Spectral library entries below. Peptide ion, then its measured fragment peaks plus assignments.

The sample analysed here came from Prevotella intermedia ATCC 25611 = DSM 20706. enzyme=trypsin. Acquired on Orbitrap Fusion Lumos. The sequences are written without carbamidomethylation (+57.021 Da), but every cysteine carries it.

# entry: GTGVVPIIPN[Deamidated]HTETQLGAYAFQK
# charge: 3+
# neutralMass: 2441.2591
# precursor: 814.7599
m/z       rel. int. ion
-----------------------------
110.071   49        imm(H)
120.080   70        imm(F)
129.102   201       y1-H2O
130.086   55        y1-NH3
136.075   84        imm(Y)
159.076   80        b2
178.247   147
183.149   282       int(PI-CO)
198.087   214       b3-H2O
211.143   718       int(PI)
216.098   92        b3
240.134   76
257.161   70        y2-H2O
258.144   102       y2-NH3
269.160   149
275.171   99        y2
287.171   413       a4
297.155   128       b4-H2O
312.192   72
315.166   644       b4
324.227   173       int(PII)
350.146   82        int(PN[Deamidated]H)
368.228   192
369.212   106
386.239   352       a5
396.224   157       b5-H2O
414.233   124       b5
422.239   150       y3
423.296   68        int(VPII)
493.276   146       y4
656.343   75        y5
687.843   55
747.371   64        y13++
784.396   176       y7
789.344   65
804.885   53        y14++
805.385   60        y14++ iso1
805.958   59
809.337   74
835.397   55
836.413   56
844.406   249       y15-H2O++
853.411   1000      y15++
897.481   141       y8
900.945   63        y16-H2O++
909.952   296       y16++
922.427   82
1006.523  84
1015.023  247       y18++
1025.531  64        y9
1050.481  75
1126.587  109       y10
1131.516  61
1131.964  55
1255.630  100       y11
1284.584  58
1356.678  214       y12
1431.658  109
1493.737  143       y13
1608.771  68        y14
1610.769  74
1687.797  81        y15-H2O
1688.806  130       y15-H2O iso1
1705.811  310       y15
END
Confidence: firm, 99%

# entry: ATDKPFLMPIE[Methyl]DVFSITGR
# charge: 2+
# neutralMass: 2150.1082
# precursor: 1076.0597
m/z       rel. int. ion
-----------------------------
129.102   405
145.097   18        a2
155.081   28        b2-H2O
173.092   17        b2
175.119   30        y1
178.249   22
209.092   26
217.133   72        int(PF-CO)
226.118   242
232.139   24        y2
244.129   284       int(DK)
245.129   165       int(PF)
270.108   78        b3-H2O
288.118   32        b3
311.136   18
327.166   32        int(TDK-H2O)
333.188   45        y3
345.176   44        int(TDK)
358.212   217       int(PFL)
398.203   44        b4-H2O
416.214   47        b4
446.271   27        y4
461.258   30
469.229   40        int(PIE[Methyl]D)
486.309   17        int(KPFL)
489.253   91        int(PFLM)
513.266   43        b5
533.305   28        y5
547.252   19
568.300   18        int(PIE[Methyl]DV)
601.335   24
617.349   34
632.341   18        a6
660.333   30        b6
680.373   45        y6
702.380   20
745.423   35        a7
755.408   18        b7-H2O
773.419   64        b7
779.441   223       y7
828.459   18
868.458   23        y15++
876.462   28        y8-H2O
886.449   19        b8-H2O
894.468   38        y8
904.459   105       b8
933.006   42
1037.525  51        y9
1068.058  23
1150.609  26        y10
1151.612  37        y10 iso1
1203.645  18
1229.650  21        y11-H2O
1230.651  38
1233.636  19
1247.661  1000      y11
1378.701  341       y12
1379.705  346       y12 iso1
1491.784  120       y13
1492.788  144       y13 iso1
1638.848  74        y14
1639.858  102       y14 iso1
1735.905  485       y15
1736.907  708       y15 iso1
END
Confidence: good, 90%

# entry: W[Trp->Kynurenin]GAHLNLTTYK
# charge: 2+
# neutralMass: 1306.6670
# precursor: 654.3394
m/z       rel. int. ion
-----------------------------
110.071   272       imm(H)
120.044   231
129.102   337       y1-H2O
130.086   186       y1-NH3
136.075   587       imm(Y)
147.112   415       y1
163.086   456       a1
174.054   463
178.245   95
185.070   83
209.102   64        int(AH)
213.065   181
237.122   87
248.102   104       b2
251.149   89        int(HL)
284.102   72
292.165   78        y2-H2O
310.175   482       y2
319.139   85        b3
393.166   141
411.176   97
411.223   263       y3
412.221   61
421.161   270
439.172   302
456.199   81        b4
464.225   66
495.273   711       y8++
512.270   185       y4
530.792   88        y9++
531.294   88        y9++ iso1
534.245   112
552.255   123
559.303   84        y10++
564.296   66
564.795   71
569.283   122       b5
578.293   109
586.806   226
599.299   86
606.336   78
625.354   149       y5
627.815   169
636.821   931
645.826   1000      p-NH3++
648.287   90
666.299   155       b6-NH3
707.381   66
739.396   611       y6
761.371   126
779.381   134       b7-NH3
808.425   58
844.408   67
852.480   697       y7
862.422   102
897.450   59        b8
927.446   62
945.454   167
963.470   147
980.490   76        b9-H2O
981.486   83        b9-NH3
989.539   313       y8
1060.576  154       y9
1117.597  632       y10
END
Confidence: good, 90%

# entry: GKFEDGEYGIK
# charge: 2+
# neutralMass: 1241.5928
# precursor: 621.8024
m/z       rel. int. ion
-----------------------------
86.096    54        imm(L/I)
110.071   31
120.080   102       imm(F)
129.102   981       y1-H2O
130.086   93        y1-NH3
136.076   46        imm(Y)
139.086   23
141.102   64
143.118   30
147.113   182       y1
169.097   178       b2-NH3
169.133   31
175.119   27
186.114   27
186.124   558       b2
187.144   51
197.128   34
219.149   48
231.149   58
249.123   50        int(FE-CO)
260.195   24        y2
268.166   78
275.139   26
277.118   35        int(FE)
298.154   23
304.165   43
305.197   30        a3
315.181   132       b3-H2O
316.166   25        b3-NH3
317.218   153       y3
333.192   163       b3
462.235   53        b4
480.282   210       y4
498.249   36
569.756   56
577.261   65        b5
578.209   28
586.754   68
593.293   65        y10++
595.771   22
605.300   41
612.798   39        p-H2O++
613.291   39        p-NH3++
651.228   31
666.345   260       y6
733.391   28
741.274   28
763.329   29        b7
764.320   30
776.259   54
781.371   287       y7
798.292   26
863.293   205
892.402   58        y8-H2O
910.414   436       y8
976.377   197
983.409   82        b9
995.490   47
1008.424  22
1010.433  23
1039.470  37        y9-H2O
1057.482  1000      y9
1075.445  78
1096.491  41        b10
END
Confidence: firm, 99%